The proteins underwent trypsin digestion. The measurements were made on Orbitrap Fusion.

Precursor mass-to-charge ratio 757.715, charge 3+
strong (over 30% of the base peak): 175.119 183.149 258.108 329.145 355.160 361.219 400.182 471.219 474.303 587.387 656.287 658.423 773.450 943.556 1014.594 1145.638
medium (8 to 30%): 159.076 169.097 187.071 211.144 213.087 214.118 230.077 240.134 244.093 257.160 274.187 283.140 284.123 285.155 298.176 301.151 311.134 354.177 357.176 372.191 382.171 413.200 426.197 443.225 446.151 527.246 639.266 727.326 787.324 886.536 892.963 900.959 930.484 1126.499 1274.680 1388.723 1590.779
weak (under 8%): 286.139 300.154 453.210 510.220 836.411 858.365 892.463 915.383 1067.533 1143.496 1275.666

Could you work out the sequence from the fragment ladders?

The precursor sits at m/z 757.715 with charge 3+, so the neutral mass is 2270.123 Da.

y ions read from the C-terminal end; the starting point is water plus a proton (19.018):
y1 175.119: +156.101 = R
y2 274.187: +99.068 = V
y3 361.219: +87.032 = S
y4 474.303: +113.084 = L/I
y5 587.387: +113.084 = L/I
y6 658.423: +71.036 = A
y7 773.450: +115.027 = D
y8 886.536: +113.086 = L/I
y9 943.556: +57.020 = G
y10 1014.594: +71.038 = A
y11 1145.638: +131.044 = M
y12 1274.680: +129.042 = E
y13 1388.723: +114.043 = N
y15 1590.779: +202.056 = perhaps D + S (order unknown)
End of the y ladder to MH+: 680.35 = a gap that this step does not resolve

Series: b; read from: N-terminus; start: a proton (1.007):
b(n) 187.071: +186.064 = perhaps W, or A + D, or E + G (order unknown)
b(n) 258.108: +71.037 = A
b(n) 329.145: +71.037 = A
b(n) 400.182: +71.037 = A
b(n) 471.219: +71.037 = A
b(n) 1126.499: +655.280 = a gap that this step does not resolve

Joining the ladders at b 471.219 and y 1590.779: 210.14 = perhaps L/I + P (order unknown)

Partial sequence: [186.064 Da]AAAA[210.14 Da][202.056 Da]NEMAGLDALLSVR. Mass does not tell L from I, so L stands for either.

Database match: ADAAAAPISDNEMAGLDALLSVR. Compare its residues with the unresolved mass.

186.064: AD, 186.064 by calculation
210.14: PI, 210.137 by calculation
202.056: SD, 202.059 by calculation
Whole peptide: calculated 2270.121 Da, measured 2270.123.

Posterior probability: 99%
Fragment ions:
| m/z | ion |
|---|---|
| 159.08 | a2 |
| 169.10 | internal AP |
| 175.12 | y1 |
| 183.15 | internal PI-28 |
| 187.07 | b2 |
| 211.14 | internal PI |
| 214.12 | internal AAA |
| 230.08 | internal DN |
| 240.13 | internal AAP |
| 244.09 | internal NE |
| 257.16 | y2-17 |
| 258.11 | b3 |
| 274.19 | y2 |
| 285.16 | internal AAAA |
| 286.14 | internal GLD |
| 298.18 | internal PIS |
| 300.15 | internal LDA |
| 301.15 | a4 |
| 311.13 | b4-18 |
| 329.15 | b4 |
| 357.18 | internal AGLD |
| 361.22 | y3 |
| 382.17 | b5-18 |
| 400.18 | b5 |
| 413.20 | internal PISD |
| 443.23 | a6 |
| 446.15 | internal SDNE |
| 453.21 | b6-18 |
| 471.22 | b6 |
| 474.30 | y4 |
| 527.25 | internal PISDN |
| 587.39 | y5 |
| 656.29 | internal PISDNE |
| 658.42 | y6 |
| 773.45 | y7 |
| 886.54 | y8 |
| 900.96 | y17^2+ |
| 943.56 | y9 |
| 1014.59 | y10 |
| 1126.50 | b12 |
| 1145.64 | y11 |
| 1274.68 | y12 |
| 1388.72 | y13 |
| 1590.78 | y15 |